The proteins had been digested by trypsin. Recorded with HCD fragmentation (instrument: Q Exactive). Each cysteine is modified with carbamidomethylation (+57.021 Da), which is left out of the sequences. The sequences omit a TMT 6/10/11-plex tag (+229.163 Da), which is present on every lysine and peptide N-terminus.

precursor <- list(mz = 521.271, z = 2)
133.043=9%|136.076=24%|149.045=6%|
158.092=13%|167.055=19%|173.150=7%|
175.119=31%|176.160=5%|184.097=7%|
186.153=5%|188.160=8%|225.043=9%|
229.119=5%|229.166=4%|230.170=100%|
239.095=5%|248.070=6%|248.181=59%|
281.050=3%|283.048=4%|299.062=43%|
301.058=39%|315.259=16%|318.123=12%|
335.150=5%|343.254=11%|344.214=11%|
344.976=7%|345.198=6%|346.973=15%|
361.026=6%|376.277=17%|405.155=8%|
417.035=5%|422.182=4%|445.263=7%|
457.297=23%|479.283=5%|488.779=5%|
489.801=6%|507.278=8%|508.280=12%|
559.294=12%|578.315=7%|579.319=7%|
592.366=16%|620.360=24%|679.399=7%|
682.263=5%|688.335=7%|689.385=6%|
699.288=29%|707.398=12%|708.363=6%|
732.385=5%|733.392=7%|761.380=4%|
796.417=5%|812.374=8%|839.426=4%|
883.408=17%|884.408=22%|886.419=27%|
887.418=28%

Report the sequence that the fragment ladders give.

The precursor appears at m/z 521.271 with charge 2+; its neutral mass is 1040.527 Da.

y-ion series, C-terminus onward, starting at 19.018 (water plus a proton):
y1 175.119: +156.101 = R
y2 335.150: +160.031 = C(+57.02)
y3 422.182: +87.032 = S
y 699.288: +277.106 = perhaps N + Y (order unknown)
Delta (MH+ - last y): 342.25 = L/I with the terminal +229.16

From a start of one proton (1.007), the b ions read from the N-terminal end:
b1 343.254: +342.247 = L/I with the terminal +229.16
b 457.297: +114.043 = maybe N, or G + G
b 620.360: +163.063 = Y
b 707.398: +87.038 = S
Delta (MH+ - H2O - last b): 316.13 = perhaps C(+57.02) + R (order unknown)

From these steps alone: L<114.043>YSCR. Any L could be I.

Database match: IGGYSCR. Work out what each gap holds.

114.043: GG, 114.043 by calculation
Total: 1040.528 Da calculated, 1040.527 Da from the precursor.

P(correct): 99%
Ion assignments: y1 = 175.119; y2 = 335.150; y3 = 422.182; y6 = 699.288; b1 = 343.254; b3 = 457.297; b4 = 620.360; b5 = 707.398; y1-NH3 = 158.092; y2-NH3 = 318.123; y3-NH3 = 405.155; y6-NH3 = 682.263; b5-H2O = 689.385; a1 = 315.259; a4 = 592.366; a5 = 679.399; imm(C(cam)) = 133.043; imm(Y) = 136.076; cleaved tag = 230.170